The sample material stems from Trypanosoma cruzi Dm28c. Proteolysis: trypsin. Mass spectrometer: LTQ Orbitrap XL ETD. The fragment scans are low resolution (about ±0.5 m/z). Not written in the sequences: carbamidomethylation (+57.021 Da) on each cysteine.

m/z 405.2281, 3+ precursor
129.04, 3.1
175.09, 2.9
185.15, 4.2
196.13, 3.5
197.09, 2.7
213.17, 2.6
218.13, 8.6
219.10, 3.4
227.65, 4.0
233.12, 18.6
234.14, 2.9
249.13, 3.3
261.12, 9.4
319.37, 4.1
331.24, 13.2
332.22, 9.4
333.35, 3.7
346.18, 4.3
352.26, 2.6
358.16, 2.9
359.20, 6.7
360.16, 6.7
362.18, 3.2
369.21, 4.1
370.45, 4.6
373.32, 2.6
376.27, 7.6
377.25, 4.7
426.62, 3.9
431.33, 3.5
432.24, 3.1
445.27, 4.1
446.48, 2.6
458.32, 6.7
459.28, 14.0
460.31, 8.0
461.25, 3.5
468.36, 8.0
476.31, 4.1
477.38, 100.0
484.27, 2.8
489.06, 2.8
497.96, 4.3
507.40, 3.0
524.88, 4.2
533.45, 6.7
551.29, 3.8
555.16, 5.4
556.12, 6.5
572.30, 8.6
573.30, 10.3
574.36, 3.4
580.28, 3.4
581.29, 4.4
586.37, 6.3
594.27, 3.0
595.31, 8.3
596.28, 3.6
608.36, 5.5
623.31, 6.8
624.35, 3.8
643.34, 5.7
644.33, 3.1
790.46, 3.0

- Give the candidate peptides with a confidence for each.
    FITTLSPHAAR | 0.99

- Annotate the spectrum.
  175.09 y1, 551.29 y5, 477.38 y9++, 261.12 b2, 362.18 b3, 468.36 y9-H2O++, 233.12 a2

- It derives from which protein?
  Flagellar attachment zone protein 1 conserved domain-containing protein (TCDM_06643, V5DCF9), residues 414 to 424.

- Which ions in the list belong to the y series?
  y1, y5 and y9.

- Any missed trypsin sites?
  None present.